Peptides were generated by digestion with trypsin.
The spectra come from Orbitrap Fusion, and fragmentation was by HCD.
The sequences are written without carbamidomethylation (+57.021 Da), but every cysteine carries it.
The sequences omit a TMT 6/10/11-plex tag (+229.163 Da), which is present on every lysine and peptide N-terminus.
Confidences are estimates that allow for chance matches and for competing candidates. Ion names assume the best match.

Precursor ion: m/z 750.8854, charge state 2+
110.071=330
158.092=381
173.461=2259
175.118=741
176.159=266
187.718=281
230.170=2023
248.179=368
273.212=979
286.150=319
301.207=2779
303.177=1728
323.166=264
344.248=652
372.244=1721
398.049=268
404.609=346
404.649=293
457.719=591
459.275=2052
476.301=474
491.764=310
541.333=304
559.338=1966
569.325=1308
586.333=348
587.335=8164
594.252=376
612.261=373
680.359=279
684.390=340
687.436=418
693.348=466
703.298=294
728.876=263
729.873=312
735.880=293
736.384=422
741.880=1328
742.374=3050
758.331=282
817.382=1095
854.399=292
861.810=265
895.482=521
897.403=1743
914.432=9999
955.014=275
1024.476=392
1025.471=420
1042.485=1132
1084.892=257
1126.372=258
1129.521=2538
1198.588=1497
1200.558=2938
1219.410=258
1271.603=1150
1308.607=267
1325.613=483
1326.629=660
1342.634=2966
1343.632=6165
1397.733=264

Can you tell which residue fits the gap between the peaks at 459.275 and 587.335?
Gap of 128.060 observed, consistent with residue mass 128.059 for glutamine (Q).

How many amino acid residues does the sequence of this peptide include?
Its length is 13 residues.

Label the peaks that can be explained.
y1+ (175.118), y3+ (303.177), y8+ (817.382), y9+ (914.432), y9++ (457.719), y10+ (1042.485), y11+ (1129.521), y12+ (1200.558), b1+ (301.207), b2+ (372.244), b3+ (459.275), b4+ (587.335), b5+ (684.390), b7+ (895.482), b10+ (1198.588), y1-NH3+ (158.092), y3-NH3+ (286.150), y7-NH3+ (703.298), y9-NH3+ (897.403), y10-H2O+ (1024.476), y10-NH3+ (1025.471), b4-H2O+ (569.325), a1+ (273.212), a2+ (344.248), a4+ (559.338), precursor-H2O++ (741.880), precursor-NH3++ (742.374), int. PPNSSE (612.261), intact tag (230.170)

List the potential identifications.
AASQPPNSSEAGR
Est. probability: 99%

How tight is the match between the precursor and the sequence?
The error is +2.1 ppm relative to the theoretical m/z of 750.8838.

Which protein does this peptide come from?
Ena/VASP-like protein (EVL, Q9UI08), residues 311 to 323.

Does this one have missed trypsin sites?
None present.

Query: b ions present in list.
b1, b2, b3, b4, b5, b7 and b10.